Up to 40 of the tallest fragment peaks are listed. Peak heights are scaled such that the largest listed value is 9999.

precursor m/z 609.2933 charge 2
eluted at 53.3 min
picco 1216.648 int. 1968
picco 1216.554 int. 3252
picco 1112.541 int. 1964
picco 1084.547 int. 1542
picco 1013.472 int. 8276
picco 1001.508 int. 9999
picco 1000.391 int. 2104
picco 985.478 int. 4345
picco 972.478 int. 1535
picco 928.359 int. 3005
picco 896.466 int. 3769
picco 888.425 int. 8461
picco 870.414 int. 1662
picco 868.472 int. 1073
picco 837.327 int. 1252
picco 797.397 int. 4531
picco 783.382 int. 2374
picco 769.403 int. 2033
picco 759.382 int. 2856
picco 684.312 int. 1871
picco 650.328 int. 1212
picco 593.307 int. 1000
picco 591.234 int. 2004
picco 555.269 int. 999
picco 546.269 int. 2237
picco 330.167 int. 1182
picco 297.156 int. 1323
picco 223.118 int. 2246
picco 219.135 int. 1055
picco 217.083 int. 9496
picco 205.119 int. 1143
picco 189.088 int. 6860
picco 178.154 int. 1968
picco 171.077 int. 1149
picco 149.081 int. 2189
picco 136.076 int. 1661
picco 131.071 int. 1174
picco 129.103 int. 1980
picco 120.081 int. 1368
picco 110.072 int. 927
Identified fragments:
| m/z | ion |
|---|---|
| 205.119 | y2 +VS |
| 546.269 | y5 +HGF |
| 759.382 | y7 +NV |
| 888.425 | y8 +E |
| 1001.508 | y9 +I |
| 217.083 | b2 +SE |
| 330.167 | b3 +I |
| 1013.472 | b9 |
| 1112.541 | b10 +V |
| 870.414 | y8-H2O |
| 189.088 | a2 |
| 985.478 | a9 |
| 1084.547 | a10 |
| 110.072 | immonium H |
| 120.081 | immonium F |
Candidate: SEIENVHGFVS
Confidence: confident, 99%
Runners-up: none
Modifications: none
Chemical formula: C53H80N14O19
Mass error: -0.3 ppm
Matched intensity: 56%
Bonds covered: 6 of 10
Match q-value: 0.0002
Species: Homo sapiens

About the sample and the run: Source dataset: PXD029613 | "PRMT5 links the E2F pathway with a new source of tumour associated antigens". Source species: Homo sapiens. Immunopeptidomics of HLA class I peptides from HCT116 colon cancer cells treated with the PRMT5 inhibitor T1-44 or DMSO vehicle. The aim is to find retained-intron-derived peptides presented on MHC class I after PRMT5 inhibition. Sample conditions: strain: HCT116; material: colon cancer cells. Digestion enzyme: none used. Data acquired on Orbitrap Fusion Lumos.